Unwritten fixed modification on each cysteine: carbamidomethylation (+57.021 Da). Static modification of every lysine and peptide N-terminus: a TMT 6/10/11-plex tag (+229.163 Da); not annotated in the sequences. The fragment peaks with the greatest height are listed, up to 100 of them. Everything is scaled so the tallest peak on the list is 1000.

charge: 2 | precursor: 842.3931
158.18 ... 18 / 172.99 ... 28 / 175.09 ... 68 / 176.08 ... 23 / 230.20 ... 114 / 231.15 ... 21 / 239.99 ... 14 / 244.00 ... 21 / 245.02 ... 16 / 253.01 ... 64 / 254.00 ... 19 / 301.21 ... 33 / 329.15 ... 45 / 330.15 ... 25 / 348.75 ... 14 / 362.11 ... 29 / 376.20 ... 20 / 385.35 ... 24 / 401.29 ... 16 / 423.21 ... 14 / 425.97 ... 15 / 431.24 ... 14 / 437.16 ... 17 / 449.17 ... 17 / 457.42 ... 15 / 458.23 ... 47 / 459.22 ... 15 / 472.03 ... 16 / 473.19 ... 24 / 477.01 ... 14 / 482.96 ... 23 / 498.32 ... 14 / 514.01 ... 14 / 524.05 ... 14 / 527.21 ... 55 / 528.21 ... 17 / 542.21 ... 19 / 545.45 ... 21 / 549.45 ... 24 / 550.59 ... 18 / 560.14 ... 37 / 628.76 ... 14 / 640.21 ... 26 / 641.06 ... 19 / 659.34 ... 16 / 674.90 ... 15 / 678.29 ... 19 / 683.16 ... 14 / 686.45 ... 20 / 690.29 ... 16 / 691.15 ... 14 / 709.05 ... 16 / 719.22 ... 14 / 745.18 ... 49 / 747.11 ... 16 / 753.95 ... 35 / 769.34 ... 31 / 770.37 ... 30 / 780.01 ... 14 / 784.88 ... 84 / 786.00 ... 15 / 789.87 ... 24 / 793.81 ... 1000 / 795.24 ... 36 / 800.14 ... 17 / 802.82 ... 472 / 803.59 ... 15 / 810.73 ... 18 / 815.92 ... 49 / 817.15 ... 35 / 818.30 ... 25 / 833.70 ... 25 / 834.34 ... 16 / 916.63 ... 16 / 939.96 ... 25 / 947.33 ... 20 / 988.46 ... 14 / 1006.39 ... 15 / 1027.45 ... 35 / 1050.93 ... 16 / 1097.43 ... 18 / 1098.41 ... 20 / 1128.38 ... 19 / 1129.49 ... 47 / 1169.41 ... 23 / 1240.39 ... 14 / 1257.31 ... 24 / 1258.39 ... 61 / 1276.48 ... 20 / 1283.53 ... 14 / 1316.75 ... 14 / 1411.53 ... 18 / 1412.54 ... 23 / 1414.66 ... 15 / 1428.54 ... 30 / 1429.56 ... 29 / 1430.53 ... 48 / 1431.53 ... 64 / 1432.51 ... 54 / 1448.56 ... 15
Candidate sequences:
#1 VES(+79.97)LEQEAANER [high]
PTMs: phosphorylation on S3
Chemical formula: C63[13C]4H112N18[15N]O29P
Monoisotopic mass: 1682.7715 Da
Error: +0.1 ppm
Species: Homo sapiens
Order not shown by the fragments: S3-E7, A8-E11
Assignments:
y1	175.09
a1	301.21
b1	329.15
b2	458.23
b2 13C	459.22
b3-H3PO4	527.21
b3-H3PO4 13C	528.21
y5	560.14
b4-H3PO4	640.21
b5-H3PO4	769.34
prec-H3PO4(2+)	793.81

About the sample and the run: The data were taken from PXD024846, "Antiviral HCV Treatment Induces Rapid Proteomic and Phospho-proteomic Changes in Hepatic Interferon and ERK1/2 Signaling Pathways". The specimen is from Homo sapiens. Lysates reduced, alkylated, methanol/chloroform precipitated, LysC/trypsin digested, TMT10plex labelled, pooled; Fe-NTA phosphopeptide enrichment; nanoLC C18 Orbitrap, SPS-MS3 (HCD) and a second HCD-MS2 ion-trap analysis. Mass spectrometer: Orbitrap Fusion. Fragment masses are of low resolution, good to about 0.5 m/z.